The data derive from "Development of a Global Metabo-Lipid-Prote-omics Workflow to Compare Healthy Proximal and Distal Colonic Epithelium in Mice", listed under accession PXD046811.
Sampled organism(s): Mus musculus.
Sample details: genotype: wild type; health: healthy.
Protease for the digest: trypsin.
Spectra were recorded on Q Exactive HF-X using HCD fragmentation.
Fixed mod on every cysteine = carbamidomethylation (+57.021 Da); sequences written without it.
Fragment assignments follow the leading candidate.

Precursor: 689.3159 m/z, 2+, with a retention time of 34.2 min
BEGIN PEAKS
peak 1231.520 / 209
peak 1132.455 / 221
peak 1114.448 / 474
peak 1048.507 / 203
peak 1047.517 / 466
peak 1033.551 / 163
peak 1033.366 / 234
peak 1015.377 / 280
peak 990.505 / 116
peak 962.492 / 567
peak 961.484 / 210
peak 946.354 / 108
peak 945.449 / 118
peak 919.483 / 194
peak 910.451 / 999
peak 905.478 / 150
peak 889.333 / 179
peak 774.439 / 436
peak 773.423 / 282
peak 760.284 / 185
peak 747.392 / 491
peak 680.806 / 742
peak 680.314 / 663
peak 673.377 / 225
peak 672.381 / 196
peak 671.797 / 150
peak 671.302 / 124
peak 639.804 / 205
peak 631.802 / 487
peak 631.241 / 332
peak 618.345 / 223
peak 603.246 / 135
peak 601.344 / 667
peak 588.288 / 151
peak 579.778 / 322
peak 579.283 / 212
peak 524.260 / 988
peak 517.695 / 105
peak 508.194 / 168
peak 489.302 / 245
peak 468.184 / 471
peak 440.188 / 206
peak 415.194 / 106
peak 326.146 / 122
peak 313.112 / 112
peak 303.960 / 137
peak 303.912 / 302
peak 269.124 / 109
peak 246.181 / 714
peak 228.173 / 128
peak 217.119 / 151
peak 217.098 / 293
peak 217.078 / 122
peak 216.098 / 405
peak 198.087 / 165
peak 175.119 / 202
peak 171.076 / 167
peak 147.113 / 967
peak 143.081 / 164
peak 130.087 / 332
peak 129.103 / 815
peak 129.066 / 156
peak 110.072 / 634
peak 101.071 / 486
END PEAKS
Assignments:
101.071 immonium Q
110.072 immonium H
129.103 y1-H2O
130.087 y1-NH3
147.113 y1
198.087 SQ-H2O internal
216.098 SQ internal
228.173 y2-H2O
246.181 y2
313.112 b3-H2O
440.188 a4
468.184 b4
489.302 y5
508.194 b9-H2O++
524.260 y9++
579.283 y10-H2O++
579.778 y10-NH3++
588.288 y10++
618.345 y6
631.241 b5
631.802 y11++
680.314 p-H2O++
680.806 p-NH3++
747.392 y7
760.284 b6
889.333 b7
910.451 y8
946.354 b8
1015.377 b9-H2O
1047.517 y9
1114.448 b10-H2O
1132.455 b10
1231.520 b11
Best candidate: DSQHYEEGSVVK
Reliability: almost certain, 99%
Not ruled out: none found
PTMs: none; Formula: C58H88N16O23; Matched intensity: 68%; Backbone bonds with an ion: 10 of 11; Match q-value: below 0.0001; Organism: Mus musculus; Precursor neutral mass: 1376.617 Da; Order not shown by the fragments: S9-V10